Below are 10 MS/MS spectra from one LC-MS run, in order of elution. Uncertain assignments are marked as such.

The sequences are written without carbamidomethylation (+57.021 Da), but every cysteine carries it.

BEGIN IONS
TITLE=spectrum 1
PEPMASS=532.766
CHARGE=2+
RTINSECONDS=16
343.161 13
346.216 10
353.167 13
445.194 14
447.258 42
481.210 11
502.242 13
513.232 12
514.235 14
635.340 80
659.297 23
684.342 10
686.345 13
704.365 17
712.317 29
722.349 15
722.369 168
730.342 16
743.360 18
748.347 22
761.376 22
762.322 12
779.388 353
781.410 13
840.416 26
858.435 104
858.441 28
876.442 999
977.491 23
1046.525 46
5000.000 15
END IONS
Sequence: STPGSTSTQAK, 0.99
Mods: none
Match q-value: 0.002
Assignments:
- y9, 876.442
- y8, 779.388
- y7, 722.369
- y9-H2O, 858.435
- y6, 635.340
- y4, 447.258
- y10, 977.491
- y8-H2O, 761.376
- y7-H2O, 704.365
- b4, 343.161
- b6-H2O, 513.232

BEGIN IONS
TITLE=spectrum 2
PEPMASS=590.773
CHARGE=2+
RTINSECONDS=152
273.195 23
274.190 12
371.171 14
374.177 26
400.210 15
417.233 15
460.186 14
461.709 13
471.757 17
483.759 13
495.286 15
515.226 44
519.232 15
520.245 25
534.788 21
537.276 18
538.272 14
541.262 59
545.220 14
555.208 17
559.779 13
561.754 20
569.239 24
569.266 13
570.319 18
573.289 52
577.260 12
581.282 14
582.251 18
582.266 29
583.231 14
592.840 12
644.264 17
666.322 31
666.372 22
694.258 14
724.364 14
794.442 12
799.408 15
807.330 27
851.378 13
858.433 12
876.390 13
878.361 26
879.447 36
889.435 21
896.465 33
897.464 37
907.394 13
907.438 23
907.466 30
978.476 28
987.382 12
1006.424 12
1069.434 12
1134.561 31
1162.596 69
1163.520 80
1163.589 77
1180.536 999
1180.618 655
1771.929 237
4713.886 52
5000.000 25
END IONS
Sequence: RDQDEYAQR, 0.80
Assignments:
- precursor, 1180.536
- b4, 515.226
- y5, 666.322
- b6, 807.330
- b7, 878.361
- y4-NH3, 520.245
- y4, 537.276
- precursor-NH3²⁺, 582.251
- b5, 644.264
- b8, 1006.424

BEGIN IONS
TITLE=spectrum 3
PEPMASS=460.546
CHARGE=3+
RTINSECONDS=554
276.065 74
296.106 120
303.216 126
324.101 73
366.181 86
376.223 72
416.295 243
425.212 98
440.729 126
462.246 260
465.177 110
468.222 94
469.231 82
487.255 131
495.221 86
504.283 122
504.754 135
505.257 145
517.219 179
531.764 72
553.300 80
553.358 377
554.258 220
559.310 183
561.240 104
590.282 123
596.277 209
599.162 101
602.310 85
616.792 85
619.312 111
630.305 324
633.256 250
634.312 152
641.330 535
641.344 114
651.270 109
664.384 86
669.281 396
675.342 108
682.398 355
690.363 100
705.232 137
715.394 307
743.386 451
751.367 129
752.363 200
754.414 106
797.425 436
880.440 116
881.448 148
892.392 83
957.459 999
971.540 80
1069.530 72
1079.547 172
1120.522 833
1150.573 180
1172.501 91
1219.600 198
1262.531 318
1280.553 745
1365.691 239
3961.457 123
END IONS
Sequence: VCYCDEHIKR, 0.99
Mods: only the fixed ones
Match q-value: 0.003
Assignments:
- y7, 957.459
- y8, 1120.522
- y9, 1280.553
- y6, 797.425
- y4, 553.358
- y5, 682.398
- y9-H2O, 1262.531
- y3, 416.295
- y2, 303.216
- internal CYCD, 599.162
- internal DEHI, 495.221
- y5-H2O, 664.384

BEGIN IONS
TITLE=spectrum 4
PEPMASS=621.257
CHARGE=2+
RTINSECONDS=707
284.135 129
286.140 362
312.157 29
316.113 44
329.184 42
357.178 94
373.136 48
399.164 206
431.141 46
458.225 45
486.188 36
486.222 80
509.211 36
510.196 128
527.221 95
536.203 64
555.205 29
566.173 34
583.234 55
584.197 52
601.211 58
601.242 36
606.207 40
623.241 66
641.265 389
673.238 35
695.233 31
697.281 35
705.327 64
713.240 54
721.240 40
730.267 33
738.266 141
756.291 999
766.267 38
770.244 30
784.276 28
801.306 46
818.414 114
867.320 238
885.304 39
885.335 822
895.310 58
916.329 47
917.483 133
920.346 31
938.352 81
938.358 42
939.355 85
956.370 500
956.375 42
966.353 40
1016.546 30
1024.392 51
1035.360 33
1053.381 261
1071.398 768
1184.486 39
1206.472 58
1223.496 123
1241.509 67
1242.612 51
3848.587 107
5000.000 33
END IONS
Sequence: GLDADDQNEGAH, 0.70
Assignments:
- y8, 885.335
- y10, 1071.398
- y9, 956.370
- b3, 286.140
- y10-H2O, 1053.381
- y8-H2O, 867.320
- y3, 284.135
- y5-NH3, 510.196
- y5, 527.221
- b4, 357.178
- precursor, 1241.509
- y10²⁺, 536.203
- a4, 329.184
- y9-H2O, 938.358
- y11, 1184.486
- y5-H2O, 509.211
- b7-H2O, 697.281

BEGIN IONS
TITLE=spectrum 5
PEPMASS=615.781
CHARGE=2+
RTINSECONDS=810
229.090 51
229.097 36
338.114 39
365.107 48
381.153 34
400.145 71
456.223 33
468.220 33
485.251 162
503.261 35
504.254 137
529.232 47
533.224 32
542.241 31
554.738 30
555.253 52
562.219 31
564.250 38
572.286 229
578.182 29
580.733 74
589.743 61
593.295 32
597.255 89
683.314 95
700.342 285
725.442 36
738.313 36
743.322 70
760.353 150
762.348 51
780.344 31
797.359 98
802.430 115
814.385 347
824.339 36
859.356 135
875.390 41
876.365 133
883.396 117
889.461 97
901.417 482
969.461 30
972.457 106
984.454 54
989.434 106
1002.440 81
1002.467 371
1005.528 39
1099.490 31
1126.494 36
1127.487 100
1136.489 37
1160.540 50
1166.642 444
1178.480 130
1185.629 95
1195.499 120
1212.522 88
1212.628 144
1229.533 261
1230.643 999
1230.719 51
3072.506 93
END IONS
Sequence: NNTSNQSYFR, 0.99
Mods: none
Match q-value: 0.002
Assignments:
- y7, 901.417
- y8, 1002.467
- y6, 814.385
- y5, 700.342
- y4, 572.286
- y3, 485.251
- y6-NH3, 797.359
- y5-NH3, 683.314
- b4-NH3, 400.145
- y8-H2O, 984.454
- y4-NH3, 555.253
- y3-NH3, 468.220
- y9-NH3, 1099.490

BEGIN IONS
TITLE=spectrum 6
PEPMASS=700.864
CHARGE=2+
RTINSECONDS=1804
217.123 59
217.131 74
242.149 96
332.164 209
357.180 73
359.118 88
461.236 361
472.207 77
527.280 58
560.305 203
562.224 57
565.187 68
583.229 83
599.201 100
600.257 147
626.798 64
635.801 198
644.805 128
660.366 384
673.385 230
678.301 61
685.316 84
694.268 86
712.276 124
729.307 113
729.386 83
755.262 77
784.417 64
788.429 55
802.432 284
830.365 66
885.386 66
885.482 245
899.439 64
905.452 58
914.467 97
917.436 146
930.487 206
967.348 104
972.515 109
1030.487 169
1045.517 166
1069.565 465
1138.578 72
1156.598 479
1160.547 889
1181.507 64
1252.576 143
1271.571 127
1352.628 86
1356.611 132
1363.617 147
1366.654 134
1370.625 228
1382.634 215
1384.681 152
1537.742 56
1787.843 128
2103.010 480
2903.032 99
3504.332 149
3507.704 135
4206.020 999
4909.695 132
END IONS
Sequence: LQNDQELVNAEK, 0.90
Mods: none
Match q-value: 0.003
Assignments:
- y4, 461.236
- y7, 802.432
- y6, 673.385
- y8, 930.487
- y5, 560.305
- y11-NH3²⁺, 635.801
- y9, 1045.517
- b2, 242.149
- y7-H2O, 784.417

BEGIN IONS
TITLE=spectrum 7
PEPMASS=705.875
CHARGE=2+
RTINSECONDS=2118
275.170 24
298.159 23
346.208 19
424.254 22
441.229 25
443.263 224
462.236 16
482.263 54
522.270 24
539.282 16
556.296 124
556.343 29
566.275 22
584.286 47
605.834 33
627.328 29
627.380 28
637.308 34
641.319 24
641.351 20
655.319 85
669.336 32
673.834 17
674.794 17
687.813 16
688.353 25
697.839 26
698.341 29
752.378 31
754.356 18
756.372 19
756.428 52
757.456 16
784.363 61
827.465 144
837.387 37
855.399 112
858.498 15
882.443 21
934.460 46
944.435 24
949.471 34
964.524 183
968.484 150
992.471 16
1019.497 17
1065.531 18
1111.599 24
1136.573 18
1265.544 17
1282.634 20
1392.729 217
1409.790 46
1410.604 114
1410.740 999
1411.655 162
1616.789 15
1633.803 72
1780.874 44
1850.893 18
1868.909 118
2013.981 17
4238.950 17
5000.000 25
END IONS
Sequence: VKQSLAEHQQDK, 0.75
Assignments:
- precursor, 1410.740
- b4, 443.263
- y8, 968.484
- y7, 855.399
- y5, 655.319
- y6, 784.363
- b7, 756.428
- y7-H2O, 837.387
- y5-H2O, 637.308
- b5, 556.343
- b6, 627.380

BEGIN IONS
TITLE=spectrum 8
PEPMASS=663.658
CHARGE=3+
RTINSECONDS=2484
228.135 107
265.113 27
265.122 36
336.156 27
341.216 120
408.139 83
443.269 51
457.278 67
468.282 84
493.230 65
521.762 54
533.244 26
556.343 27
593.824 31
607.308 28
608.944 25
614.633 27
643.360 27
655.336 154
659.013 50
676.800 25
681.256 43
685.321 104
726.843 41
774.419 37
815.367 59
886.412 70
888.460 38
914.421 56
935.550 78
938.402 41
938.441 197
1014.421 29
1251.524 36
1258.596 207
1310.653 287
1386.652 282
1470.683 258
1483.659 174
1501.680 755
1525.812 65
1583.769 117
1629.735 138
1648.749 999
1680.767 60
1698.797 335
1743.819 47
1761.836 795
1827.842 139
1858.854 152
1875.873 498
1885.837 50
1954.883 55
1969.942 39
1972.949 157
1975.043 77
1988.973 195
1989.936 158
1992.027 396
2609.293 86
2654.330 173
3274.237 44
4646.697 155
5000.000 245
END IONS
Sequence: INLFDQSEAYGPADHRR, 0.98
Mods: none
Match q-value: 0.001
Assignments:
- y14, 1648.749
- y15, 1761.836
- y13, 1501.680
- y16, 1875.873
- y12, 1386.652
- y11, 1258.596
- y16²⁺, 938.441
- y13-H2O, 1483.659
- y16-NH3, 1858.854
- b3, 341.216
- b2, 228.135
- y12-NH3²⁺, 685.321
- y3, 468.282
- y9²⁺, 521.762
- y15-H2O, 1743.819
Apparently also in the isolation window: YEDICPSTHNMSVPNVK, 3+, precursor 664.31. Ions: b3 408.139, y4 457.278, y5 556.343, b5 681.256, y7 774.419, y8 888.460, y12 1310.653, y13 1470.683, y14 1583.769, y15 1698.797, y16 1827.842

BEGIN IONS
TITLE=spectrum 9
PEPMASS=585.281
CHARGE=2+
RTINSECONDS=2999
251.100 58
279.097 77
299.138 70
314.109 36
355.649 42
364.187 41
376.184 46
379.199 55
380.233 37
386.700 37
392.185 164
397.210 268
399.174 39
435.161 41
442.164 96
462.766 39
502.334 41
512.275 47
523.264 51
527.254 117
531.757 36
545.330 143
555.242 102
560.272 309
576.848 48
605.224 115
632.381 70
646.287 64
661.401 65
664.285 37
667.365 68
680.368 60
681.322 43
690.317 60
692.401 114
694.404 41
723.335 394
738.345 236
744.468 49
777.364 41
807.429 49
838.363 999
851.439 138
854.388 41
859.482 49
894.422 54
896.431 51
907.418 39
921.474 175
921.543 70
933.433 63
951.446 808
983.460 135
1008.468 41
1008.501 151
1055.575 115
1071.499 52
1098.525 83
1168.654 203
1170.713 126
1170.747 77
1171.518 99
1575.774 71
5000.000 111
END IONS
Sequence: AFIDYYYSK, 0.99
Mods: none
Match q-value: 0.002
Assignments:
- y6, 838.363
- y7, 951.446
- y5, 723.335
- y4, 560.272
- y3, 397.210
- internal IDY, 392.185
- internal DYYY, 605.224
- internal IDYY, 555.242
- internal DYY, 442.164
- y8, 1098.525
- internal DY, 279.097
- y7-H2O, 933.433
- y3-H2O, 379.199

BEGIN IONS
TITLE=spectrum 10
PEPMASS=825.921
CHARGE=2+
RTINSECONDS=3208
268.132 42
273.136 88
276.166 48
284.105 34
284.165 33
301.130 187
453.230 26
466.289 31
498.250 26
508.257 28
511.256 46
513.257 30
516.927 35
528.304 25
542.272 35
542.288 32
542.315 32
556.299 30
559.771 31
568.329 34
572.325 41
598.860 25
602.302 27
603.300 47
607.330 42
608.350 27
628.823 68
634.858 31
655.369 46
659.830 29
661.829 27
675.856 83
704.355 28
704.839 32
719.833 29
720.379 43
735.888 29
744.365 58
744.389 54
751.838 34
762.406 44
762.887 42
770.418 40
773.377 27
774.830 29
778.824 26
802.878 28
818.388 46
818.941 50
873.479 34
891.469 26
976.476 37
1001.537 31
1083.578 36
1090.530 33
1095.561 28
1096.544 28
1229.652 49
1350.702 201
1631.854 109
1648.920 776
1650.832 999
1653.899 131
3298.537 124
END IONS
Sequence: YHPIEEIHAWIDK, 0.25 or YHPLEEIHAWIDK, 0.25
Leucine and isoleucine cannot be told apart here.
Assignments (top candidate):
- precursor, 1650.832
- y11, 1350.702
- b2, 301.130
- a2, 273.136
- y11²⁺, 675.856
- y12²⁺, 744.389
- b4, 511.256
- b9, 1090.530

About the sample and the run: Biological source: Adineta vaga. Sample details: material: whole animal soluble protein extract. Digestion was done with trypsin. Mass spectrometer used: timsTOF Pro.